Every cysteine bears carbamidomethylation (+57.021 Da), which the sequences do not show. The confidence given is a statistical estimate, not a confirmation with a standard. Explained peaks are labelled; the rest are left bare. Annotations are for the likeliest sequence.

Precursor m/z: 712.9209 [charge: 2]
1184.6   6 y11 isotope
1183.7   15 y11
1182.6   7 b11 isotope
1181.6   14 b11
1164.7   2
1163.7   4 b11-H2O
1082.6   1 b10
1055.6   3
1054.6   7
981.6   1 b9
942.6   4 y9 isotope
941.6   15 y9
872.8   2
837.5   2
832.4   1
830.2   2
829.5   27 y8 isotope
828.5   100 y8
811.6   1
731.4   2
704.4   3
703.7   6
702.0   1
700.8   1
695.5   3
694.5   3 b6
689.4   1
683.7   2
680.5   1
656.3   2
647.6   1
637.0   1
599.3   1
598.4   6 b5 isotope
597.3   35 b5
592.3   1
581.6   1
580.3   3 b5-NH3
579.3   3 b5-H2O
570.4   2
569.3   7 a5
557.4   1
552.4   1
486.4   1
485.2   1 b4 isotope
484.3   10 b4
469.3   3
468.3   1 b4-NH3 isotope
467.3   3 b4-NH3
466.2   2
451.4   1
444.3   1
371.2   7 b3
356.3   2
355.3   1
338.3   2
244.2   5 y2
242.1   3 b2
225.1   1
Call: LQELLPSSITVPK, 0.99
Mods: none | Calculated monoisotopic mass: 1423.8286 Da | Explained intensity: 81% | Precursor neutral mass: 1423.827 Da

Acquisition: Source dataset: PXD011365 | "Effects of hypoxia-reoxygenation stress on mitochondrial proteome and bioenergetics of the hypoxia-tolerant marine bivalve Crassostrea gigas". Biological source: Magallana gigas. Recorded for this sample: material: gill mitochondria; extract: phosphoprotein-enriched mitochondrial proteins. The protease here was trypsin. Fragments were measured at unit resolution, so match them within 0.5 m/z.